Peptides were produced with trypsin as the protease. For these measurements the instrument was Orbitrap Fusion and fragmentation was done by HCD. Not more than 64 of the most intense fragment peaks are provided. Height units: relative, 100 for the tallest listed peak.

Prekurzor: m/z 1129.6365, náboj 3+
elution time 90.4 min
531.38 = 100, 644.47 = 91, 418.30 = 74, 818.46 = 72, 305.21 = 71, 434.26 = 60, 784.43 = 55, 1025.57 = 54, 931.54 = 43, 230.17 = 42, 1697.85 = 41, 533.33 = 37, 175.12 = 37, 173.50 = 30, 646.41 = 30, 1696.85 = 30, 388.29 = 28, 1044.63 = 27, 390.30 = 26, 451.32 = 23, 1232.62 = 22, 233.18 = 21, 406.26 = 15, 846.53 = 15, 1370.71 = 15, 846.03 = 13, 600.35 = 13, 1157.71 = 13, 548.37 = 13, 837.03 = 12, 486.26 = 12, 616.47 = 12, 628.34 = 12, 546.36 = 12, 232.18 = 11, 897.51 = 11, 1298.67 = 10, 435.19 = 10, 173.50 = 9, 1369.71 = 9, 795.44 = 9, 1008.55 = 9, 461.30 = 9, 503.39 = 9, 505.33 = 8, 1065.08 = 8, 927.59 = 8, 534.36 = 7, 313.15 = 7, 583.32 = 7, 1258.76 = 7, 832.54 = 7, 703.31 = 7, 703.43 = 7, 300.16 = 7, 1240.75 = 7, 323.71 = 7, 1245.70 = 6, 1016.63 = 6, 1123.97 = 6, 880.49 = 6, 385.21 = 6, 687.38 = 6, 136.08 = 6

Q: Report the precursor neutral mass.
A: The neutral mass is 3385.888 Da, from (m/z − 1.00728) × 3.

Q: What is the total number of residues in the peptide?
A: The peptide is 26 residues long.

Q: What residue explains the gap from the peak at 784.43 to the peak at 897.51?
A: The separation is 113.08, consistent with leucine or isoleucine (L/I) at residue mass 113.08.

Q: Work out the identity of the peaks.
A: y1 +R (175.12), y5 (600.35), y6 +S (687.38), y7 +P (784.43), y8 +L (897.51), y9 +Q (1025.57), y12 +SAD (1298.67), y13 +A (1369.71), y16 +PTE (1696.85), y17²⁺ +K[TMTpro] (1065.08), b1 +[TMTpro]-E (434.26), b2 +V (533.33), b3 +L (646.41), b4 +G (703.43), b5 +D (818.46), b6 +L (931.54), b7 +L (1044.63), b8 +L (1157.71), b9 +T (1258.76), b10²⁺ +K[TMTpro] (846.03), b18²⁺ (1245.70), y5-NH3 (583.32), y8-NH3 (880.49), y9-NH3 (1008.55), b9-H2O (1240.75), b10-H2O²⁺ (837.03), a1 (406.26), a2 (505.33), a7 (1016.63), prec-NH3³⁺ (1123.97), internal-PSQ (313.15), internal-VLGD (385.21), internal-TK[TMTpro] (534.36), intact tag (305.21), b10²⁺ M+1 (846.53), y13 M+1 (1370.71), y16 M+1 (1697.85)

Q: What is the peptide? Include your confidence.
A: [TMTpro]-EVLGDLLLTK[TMTpro]PTEASADQLPSPSQLR [confident]

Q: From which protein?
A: 1-phosphatidylinositol 4,5-bisphosphate phosphodiesterase gamma-2 (Plcg2, P24135), residues 423 to 448.

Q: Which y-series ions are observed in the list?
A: y1, y5, y6, y7, y8, y9, y12, y13, y16 and y17.

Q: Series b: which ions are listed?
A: b1, b2, b3, b4, b5, b6, b7, b8, b9, b10 and b18.

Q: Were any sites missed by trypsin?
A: Zero.